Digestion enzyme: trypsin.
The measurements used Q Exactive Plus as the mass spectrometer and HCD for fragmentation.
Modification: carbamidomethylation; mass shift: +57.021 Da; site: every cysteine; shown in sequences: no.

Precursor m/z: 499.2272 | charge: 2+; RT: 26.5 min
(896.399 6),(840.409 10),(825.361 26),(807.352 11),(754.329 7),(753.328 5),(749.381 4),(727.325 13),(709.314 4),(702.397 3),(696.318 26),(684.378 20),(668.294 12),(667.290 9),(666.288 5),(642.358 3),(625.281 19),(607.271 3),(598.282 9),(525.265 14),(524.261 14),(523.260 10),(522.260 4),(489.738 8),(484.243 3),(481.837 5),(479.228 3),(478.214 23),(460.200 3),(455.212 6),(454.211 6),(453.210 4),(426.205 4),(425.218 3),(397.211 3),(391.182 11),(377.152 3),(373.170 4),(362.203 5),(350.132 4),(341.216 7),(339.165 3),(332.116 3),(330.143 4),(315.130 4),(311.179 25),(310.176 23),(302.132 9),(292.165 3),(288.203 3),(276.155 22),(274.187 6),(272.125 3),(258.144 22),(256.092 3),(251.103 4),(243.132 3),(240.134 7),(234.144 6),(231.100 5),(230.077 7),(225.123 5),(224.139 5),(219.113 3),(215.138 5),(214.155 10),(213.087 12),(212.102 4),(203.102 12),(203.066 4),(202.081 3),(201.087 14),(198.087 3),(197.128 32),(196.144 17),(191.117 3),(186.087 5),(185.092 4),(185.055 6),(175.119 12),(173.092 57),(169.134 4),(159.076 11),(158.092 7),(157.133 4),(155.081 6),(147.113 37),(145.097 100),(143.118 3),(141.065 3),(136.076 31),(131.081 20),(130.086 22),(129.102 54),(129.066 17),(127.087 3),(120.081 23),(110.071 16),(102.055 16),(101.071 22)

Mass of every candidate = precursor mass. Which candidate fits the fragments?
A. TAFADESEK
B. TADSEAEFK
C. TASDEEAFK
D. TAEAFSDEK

Which one? D, TAEAFSDEK.

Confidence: very high, 99%
Peak identities: {"102.06": "E immonium", "120.08": "F immonium", "129.10": "y1-H2O", "130.09": "y1-NH3", "145.10": "a2", "147.11": "y1", "155.08": "b2-H2O", "173.09": "b2", "231.10": "y4-NH3 2+", "258.14": "y2-H2O", "272.13": "internal-AEA", "276.16": "y2", "302.13": "b3", "350.13": "internal-FSD", "373.17": "b4", "391.18": "y3", "460.20": "y4-H2O", "478.21": "y4", "607.27": "b6", "625.28": "y5", "696.32": "y6", "807.35": "y7-H2O", "825.36": "y7", "896.40": "y8"}